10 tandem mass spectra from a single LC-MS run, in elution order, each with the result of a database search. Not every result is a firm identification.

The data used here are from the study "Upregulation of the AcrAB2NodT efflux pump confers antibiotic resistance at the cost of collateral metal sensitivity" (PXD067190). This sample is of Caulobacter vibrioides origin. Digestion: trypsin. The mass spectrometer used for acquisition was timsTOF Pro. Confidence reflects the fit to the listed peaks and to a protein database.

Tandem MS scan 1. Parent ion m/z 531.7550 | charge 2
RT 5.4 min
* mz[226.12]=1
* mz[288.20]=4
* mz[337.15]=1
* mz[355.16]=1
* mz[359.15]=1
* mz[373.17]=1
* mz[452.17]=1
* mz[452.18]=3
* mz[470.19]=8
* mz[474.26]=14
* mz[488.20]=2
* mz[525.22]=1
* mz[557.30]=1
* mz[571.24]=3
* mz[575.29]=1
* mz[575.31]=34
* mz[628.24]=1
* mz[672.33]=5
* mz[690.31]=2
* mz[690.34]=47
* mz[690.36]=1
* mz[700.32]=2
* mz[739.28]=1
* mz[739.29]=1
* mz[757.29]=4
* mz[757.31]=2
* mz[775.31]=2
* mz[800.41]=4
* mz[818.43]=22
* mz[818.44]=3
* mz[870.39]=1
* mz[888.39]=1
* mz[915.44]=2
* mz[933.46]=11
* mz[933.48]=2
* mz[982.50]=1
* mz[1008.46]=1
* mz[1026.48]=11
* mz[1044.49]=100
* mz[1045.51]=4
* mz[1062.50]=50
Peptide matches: no confident match

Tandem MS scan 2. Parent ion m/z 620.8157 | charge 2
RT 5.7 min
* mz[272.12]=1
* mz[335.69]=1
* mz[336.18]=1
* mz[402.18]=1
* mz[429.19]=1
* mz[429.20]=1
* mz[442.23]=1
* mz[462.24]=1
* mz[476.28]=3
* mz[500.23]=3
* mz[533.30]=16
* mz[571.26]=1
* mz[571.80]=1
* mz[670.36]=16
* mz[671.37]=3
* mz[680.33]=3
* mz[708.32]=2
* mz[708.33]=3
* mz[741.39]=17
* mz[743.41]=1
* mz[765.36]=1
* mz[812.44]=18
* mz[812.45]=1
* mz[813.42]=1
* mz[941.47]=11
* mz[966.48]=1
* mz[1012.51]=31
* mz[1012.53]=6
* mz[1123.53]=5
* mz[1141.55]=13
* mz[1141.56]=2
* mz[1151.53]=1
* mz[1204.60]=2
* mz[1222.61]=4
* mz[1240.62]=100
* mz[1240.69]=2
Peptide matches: no peptide assigned

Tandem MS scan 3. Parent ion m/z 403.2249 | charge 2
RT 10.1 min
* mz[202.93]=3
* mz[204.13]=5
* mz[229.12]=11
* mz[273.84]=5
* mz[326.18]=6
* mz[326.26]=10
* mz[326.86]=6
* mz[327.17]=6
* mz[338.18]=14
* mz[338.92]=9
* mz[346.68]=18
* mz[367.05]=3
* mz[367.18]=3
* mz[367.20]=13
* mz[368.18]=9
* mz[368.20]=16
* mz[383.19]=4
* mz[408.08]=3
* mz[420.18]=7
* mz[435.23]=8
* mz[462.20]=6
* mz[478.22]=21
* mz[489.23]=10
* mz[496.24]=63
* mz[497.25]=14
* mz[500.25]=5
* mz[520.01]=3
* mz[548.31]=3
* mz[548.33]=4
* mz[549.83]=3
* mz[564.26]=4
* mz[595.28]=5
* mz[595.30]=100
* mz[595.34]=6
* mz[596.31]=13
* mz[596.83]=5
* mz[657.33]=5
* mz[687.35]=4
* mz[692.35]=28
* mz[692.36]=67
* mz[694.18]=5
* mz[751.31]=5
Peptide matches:
1. LDM[Oxidation]LLGK, probability 35%
Assigned peaks:
- y2, 204.13
- b2, 229.12
- y6-NH3²⁺, 338.18
- y6²⁺, 346.68
- b4, 489.23
- y6, 692.36

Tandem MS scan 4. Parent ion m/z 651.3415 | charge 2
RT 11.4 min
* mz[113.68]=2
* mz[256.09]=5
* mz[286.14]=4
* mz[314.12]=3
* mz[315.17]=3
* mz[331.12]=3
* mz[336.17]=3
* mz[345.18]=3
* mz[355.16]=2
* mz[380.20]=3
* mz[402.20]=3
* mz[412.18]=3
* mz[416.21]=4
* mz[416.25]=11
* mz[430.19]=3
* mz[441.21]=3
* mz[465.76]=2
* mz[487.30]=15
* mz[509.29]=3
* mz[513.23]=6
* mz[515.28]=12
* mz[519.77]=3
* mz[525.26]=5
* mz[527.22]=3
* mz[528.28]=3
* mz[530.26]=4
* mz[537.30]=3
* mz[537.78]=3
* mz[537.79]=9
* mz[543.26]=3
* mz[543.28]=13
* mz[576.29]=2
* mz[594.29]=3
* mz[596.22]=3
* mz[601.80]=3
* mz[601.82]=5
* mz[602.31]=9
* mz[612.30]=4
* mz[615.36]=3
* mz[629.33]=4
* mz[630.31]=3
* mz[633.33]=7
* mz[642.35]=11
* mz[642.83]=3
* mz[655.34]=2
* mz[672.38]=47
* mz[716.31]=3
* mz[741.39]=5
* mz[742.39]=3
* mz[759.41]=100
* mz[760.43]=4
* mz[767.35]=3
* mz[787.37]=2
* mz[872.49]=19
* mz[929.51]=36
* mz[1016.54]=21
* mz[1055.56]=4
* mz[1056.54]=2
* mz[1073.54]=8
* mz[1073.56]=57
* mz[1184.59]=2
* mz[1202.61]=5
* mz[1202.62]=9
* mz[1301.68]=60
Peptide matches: no peptide assigned

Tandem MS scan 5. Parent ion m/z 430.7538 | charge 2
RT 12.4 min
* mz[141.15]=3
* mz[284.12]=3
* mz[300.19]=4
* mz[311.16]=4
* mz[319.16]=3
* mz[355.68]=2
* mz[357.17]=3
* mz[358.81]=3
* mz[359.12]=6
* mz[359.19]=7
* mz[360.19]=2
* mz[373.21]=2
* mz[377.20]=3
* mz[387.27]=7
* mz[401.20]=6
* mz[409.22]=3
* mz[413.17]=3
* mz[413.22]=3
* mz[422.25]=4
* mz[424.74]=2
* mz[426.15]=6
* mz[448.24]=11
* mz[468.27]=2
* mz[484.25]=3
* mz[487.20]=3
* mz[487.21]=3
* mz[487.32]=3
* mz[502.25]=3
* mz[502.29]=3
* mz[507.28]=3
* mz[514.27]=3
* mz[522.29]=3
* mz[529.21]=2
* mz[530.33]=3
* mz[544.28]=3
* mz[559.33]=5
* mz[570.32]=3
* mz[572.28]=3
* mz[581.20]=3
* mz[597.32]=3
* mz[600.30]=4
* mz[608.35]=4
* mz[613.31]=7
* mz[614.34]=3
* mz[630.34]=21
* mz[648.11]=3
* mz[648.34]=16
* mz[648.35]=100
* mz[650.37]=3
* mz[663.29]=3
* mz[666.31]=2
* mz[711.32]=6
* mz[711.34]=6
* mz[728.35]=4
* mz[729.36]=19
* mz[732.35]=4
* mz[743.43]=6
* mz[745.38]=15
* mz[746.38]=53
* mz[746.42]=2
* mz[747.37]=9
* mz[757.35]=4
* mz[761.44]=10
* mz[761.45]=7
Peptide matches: no confident match

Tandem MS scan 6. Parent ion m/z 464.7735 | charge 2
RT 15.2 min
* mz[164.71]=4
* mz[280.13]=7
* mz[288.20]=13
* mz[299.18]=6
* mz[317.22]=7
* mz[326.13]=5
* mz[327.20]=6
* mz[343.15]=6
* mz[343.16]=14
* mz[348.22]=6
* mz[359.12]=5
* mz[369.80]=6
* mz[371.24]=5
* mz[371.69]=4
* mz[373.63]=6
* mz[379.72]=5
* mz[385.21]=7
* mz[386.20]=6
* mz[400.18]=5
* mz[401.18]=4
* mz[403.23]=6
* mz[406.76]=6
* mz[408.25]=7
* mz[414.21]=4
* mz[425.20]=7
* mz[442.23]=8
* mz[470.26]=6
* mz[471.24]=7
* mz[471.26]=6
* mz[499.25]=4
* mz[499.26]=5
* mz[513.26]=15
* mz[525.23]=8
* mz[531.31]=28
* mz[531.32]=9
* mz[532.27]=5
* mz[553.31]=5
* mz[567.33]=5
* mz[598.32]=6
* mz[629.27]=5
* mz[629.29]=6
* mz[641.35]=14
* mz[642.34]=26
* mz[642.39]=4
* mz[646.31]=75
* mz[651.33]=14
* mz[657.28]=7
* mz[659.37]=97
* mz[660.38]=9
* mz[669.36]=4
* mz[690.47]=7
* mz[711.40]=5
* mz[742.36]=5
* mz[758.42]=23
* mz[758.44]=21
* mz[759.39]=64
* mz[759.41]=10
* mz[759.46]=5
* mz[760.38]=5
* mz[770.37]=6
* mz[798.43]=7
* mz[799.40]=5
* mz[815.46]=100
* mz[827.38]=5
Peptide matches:
1. LGVDGRRR, probability 90%
Assigned peaks:
- y6²⁺, 379.72
- b4, 385.21
- b5, 442.23
- b6, 598.32
- y5-H2O, 641.35
- y5-NH3, 642.34
- y5, 659.37
- y6, 758.44
- y7-NH3, 798.43
- y7, 815.46

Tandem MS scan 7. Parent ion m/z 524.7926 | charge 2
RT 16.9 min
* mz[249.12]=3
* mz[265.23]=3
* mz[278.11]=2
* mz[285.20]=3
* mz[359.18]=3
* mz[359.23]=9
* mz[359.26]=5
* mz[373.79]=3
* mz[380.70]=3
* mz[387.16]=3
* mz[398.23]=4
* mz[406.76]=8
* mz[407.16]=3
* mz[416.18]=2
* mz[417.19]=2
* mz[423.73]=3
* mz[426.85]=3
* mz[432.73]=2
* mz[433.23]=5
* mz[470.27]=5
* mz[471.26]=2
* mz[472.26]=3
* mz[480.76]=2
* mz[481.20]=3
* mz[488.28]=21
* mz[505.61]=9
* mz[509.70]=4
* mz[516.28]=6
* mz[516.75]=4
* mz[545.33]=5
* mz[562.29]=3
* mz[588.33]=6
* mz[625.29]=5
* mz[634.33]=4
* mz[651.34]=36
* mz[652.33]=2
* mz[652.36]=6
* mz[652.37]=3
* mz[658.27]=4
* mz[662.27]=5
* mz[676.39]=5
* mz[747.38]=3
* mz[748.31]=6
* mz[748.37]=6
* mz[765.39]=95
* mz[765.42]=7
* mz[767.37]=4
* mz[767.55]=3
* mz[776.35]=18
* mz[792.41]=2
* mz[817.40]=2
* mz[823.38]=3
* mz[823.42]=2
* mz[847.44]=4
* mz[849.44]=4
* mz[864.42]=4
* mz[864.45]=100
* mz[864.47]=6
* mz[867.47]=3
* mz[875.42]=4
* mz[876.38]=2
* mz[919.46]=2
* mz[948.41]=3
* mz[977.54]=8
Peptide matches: unassigned

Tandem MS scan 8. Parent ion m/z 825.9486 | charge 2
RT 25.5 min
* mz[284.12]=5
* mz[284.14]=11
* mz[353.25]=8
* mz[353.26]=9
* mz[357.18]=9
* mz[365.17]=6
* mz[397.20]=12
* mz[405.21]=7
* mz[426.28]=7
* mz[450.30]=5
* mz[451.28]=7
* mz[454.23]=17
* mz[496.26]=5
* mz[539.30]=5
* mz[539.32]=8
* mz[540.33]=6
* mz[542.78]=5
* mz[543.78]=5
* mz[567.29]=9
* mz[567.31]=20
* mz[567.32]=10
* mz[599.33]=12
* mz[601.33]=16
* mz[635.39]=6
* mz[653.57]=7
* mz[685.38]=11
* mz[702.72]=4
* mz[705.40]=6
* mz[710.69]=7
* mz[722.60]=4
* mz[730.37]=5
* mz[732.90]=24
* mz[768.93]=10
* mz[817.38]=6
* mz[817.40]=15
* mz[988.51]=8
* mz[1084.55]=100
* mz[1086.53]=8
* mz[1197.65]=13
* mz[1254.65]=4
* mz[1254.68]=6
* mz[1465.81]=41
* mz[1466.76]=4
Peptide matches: unidentified
Some peaks fit a peptide that may have been co-isolated: DAPIGLPGLSEPETVR, 2+, precursor 825.93. Ions: b5 454.23, b6 567.31, y5 601.33, y11 1197.65, y12 1254.68

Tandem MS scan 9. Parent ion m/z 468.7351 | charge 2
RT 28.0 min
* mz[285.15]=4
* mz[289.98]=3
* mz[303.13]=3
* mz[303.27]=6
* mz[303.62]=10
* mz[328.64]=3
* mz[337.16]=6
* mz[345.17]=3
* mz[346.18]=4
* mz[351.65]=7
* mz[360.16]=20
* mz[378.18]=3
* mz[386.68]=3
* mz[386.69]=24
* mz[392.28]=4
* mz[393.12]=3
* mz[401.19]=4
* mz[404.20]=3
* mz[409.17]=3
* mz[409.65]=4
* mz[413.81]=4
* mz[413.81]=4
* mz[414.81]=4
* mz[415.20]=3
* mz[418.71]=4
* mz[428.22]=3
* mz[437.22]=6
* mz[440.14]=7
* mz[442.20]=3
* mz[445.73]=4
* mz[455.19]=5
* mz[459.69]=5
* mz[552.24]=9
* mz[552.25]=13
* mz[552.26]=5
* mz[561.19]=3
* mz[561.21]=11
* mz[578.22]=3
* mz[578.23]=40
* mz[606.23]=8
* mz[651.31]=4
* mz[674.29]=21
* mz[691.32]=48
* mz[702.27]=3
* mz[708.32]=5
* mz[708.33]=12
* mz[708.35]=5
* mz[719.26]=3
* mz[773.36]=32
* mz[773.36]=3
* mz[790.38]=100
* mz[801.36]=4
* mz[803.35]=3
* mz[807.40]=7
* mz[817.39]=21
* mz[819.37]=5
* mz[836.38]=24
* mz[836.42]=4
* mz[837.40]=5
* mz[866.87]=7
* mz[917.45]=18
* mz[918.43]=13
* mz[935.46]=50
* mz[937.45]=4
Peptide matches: none found

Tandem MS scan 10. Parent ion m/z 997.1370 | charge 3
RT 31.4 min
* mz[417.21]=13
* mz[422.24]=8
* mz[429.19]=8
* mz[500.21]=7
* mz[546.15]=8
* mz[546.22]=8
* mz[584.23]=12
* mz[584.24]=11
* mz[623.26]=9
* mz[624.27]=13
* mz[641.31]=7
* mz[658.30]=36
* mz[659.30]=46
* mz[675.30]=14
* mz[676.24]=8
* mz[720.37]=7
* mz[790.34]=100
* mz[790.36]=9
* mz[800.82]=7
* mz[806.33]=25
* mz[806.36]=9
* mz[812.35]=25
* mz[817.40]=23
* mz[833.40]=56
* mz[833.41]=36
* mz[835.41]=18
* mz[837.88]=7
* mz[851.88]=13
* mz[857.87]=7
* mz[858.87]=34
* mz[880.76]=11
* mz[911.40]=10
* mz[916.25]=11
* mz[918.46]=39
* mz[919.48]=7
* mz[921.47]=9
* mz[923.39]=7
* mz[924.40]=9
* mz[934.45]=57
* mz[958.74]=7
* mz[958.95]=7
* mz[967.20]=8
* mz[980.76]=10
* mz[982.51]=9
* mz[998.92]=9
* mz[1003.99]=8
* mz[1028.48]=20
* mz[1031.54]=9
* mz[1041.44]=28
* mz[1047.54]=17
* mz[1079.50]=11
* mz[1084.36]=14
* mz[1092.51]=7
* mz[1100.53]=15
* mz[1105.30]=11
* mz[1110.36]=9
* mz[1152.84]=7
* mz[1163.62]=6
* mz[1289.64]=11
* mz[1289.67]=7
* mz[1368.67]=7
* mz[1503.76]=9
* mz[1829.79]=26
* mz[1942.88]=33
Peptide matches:
1. EGVEMIMPGDNAELDVELITPIAM[Oxidation]EEK, probability 90%
Assigned peaks:
- y7²⁺, 417.21
- b5, 546.22
- int. PGDNAE, 584.23
- y5, 623.26
- b6, 659.30
- b7, 790.34
- y7, 833.41
- y8, 934.45
- b10-H2O, 1041.44
- y9, 1047.54
- y20²⁺, 1100.53
- y11, 1289.67
- y13, 1503.76
- b17, 1829.79
- b18, 1942.88